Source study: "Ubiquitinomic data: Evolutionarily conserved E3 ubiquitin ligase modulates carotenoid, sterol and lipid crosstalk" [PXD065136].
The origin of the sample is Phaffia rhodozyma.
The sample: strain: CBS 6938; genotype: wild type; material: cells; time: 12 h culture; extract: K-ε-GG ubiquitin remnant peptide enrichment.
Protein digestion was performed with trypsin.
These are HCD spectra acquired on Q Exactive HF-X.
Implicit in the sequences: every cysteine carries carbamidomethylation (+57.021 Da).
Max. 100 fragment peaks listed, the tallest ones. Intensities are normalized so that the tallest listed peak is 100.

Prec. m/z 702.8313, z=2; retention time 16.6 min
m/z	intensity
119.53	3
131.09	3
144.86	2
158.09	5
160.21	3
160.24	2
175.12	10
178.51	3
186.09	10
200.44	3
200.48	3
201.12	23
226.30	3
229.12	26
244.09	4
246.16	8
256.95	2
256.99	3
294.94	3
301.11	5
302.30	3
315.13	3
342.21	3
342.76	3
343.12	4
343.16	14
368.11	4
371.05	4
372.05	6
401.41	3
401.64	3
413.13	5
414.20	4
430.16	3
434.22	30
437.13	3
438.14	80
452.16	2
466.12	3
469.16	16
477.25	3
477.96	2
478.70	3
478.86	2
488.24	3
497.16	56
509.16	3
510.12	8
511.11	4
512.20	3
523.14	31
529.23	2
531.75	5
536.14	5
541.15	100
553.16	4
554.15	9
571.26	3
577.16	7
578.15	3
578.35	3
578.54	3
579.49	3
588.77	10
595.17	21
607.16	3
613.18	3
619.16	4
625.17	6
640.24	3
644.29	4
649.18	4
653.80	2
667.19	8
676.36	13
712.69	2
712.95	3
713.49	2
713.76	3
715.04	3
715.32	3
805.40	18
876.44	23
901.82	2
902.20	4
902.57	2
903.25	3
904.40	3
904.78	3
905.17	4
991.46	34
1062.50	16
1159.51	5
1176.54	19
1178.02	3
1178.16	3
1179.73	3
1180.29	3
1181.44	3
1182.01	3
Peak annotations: 158.09 y(1)-17, 175.12 y(1), 201.12 a(2), 229.12 b(2), 246.16 y(2), 301.11 int(NAD), 315.13 int(ENA), 343.16 b(3), 414.20 b(4), 430.16 int(ENAD), 434.22 y(4), 512.20 b(5)-17, 529.23 b(5), 531.75 y(9)^2+, 571.26 b(10)-18^2+, 588.77 y(10)^2+, 644.29 y(11)-18^2+, 676.36 y(5), 805.40 y(6), 876.44 y(7), 991.46 y(8), 1062.50 y(9), 1159.51 b(10), 1176.54 y(10)
Match: VENADAEK[GG]GMAR
Confidence: 99%
Modified residues: a diglycine remnant of ubiquitin on K8
Calculated monoisotopic mass: 1403.6463 Da
Intensity explained: 34%
Cleavages seen: 9 of 11
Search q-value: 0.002
Measured neutral mass: 1403.648 Da
Residues the ladder does not order: V1-E2, G9-M10